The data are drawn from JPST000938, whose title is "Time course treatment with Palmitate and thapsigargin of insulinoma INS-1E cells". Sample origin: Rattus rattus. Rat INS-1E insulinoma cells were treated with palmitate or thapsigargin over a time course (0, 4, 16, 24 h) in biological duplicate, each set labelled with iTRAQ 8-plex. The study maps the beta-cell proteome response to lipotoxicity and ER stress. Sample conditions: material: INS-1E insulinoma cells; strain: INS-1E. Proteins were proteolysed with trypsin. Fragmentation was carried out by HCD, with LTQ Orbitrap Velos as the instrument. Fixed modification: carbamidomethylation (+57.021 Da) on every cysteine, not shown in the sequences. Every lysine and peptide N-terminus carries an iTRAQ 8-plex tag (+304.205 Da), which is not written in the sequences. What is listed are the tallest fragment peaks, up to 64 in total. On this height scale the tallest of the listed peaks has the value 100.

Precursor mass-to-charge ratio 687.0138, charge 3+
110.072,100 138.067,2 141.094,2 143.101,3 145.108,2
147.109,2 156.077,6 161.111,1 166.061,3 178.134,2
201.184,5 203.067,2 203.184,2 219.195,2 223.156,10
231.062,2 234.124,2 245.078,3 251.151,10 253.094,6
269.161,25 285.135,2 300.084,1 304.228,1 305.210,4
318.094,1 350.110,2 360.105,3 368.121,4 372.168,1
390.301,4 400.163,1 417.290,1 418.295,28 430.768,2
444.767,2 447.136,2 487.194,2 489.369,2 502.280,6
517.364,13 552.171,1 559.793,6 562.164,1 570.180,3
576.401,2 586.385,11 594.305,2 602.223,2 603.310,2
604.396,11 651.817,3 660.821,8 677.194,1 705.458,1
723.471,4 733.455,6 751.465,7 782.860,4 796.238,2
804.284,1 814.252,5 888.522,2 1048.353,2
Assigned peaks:
* 269.161 = y2 +HI
* 418.295 = b1 +L
* 517.364 = b2 +V
* 604.396 = b3 +S
* 751.465 = b4 +F
* 888.522 = b5 +H
* 444.767 = b5²⁺
* 502.280 = b6²⁺ +D
* 559.793 = b7²⁺ +D
* 603.310 = b8²⁺ +S
* 660.821 = b9²⁺ +D
* 782.860 = b11²⁺ +ED
* 251.151 = y2-H2O
* 586.385 = b3-H2O
* 733.455 = b4-H2O
* 594.305 = b8-H2O²⁺
* 651.817 = b9-H2O²⁺
* 390.301 = a1
* 489.369 = a2
* 576.401 = a3
* 723.471 = a4
* 203.067 = int DS
* 231.062 = int DD
* 245.078 = int DE
* 253.094 = int HD
* 285.135 = int FH
* 300.084 = int DDS-H2O
* 318.094 = int DDS
* 360.105 = int DED
* 368.121 = int HDD
* 372.168 = int SFH
* 400.163 = int FHD
* 447.136 = int DSDE
* 487.194 = int SFHD
* 110.072 = Imm-H
* 305.210 = intact tag
Best hit: LVSFHDDSDEDLLHI
Chance of being right: 99%
Modified residues: only the fixed ones
Formula: C84[13C]7H139N22[15N]O31
Calculated monoisotopic mass: 2058.0213 Da
Error: -0.8 ppm
Bonds covered: 11 of 14
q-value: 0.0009
Source protein: Cation-independent mannose-6-phosphate receptor (Igf2r, G3V824)
Observed mass: 2058.020 Da
Residues whose order the peaks leave open: E10-D11, H14-I15